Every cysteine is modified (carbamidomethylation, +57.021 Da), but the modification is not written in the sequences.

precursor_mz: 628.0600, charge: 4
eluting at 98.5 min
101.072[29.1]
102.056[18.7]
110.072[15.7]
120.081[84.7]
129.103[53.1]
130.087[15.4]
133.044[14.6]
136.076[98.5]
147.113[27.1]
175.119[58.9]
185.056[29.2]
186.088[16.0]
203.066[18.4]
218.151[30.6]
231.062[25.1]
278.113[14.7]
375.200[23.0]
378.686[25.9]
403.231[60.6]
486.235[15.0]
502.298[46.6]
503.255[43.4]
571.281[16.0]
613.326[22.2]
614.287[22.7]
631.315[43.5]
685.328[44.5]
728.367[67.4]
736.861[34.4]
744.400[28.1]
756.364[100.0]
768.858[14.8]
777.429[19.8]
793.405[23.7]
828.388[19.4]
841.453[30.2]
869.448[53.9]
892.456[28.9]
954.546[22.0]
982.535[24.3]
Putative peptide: TSRPENAIIYNNNEDFQVGQAK isolated at M+1
Conf.: fairly high
Modifications: none
Molecular formula: C107H166N32O38
Monoisotopic mass: 2507.2041 Da
Protein: Transketolase (TKT, P29401)
Precursor neutral mass: 2508.211 Da (M+1 peak)
Assigned peaks:
- 101.072: imm Q
- 102.056: imm E
- 120.081: imm F
- 129.103: y1-H2O
- 130.087: y1-NH3
- 136.076: imm Y
- 147.113: y1
- 186.088: internal NA
- 218.151: y2
- 278.113: internal YN
- 378.686: b7++
- 403.231: y4
- 502.298: y5
- 571.281: b5
- 613.326: y6-NH3
- 685.328: b6
- 728.367: a7
- 756.364: b7
- 777.429: y7
- 841.453: a8
- 869.448: b8
- 892.456: y8
- 982.535: b9

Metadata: organism=Homo sapiens. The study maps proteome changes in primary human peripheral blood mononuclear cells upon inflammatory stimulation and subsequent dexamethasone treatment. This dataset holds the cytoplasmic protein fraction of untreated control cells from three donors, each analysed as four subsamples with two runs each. Conditions of this sample: material: peripheral blood mononuclear cells; treatment: untreated control; extract: cytoplasmic proteins; method: LC-MS/MS, Q Exactive. The protease used was trypsin. The data were collected using HCD fragmentation.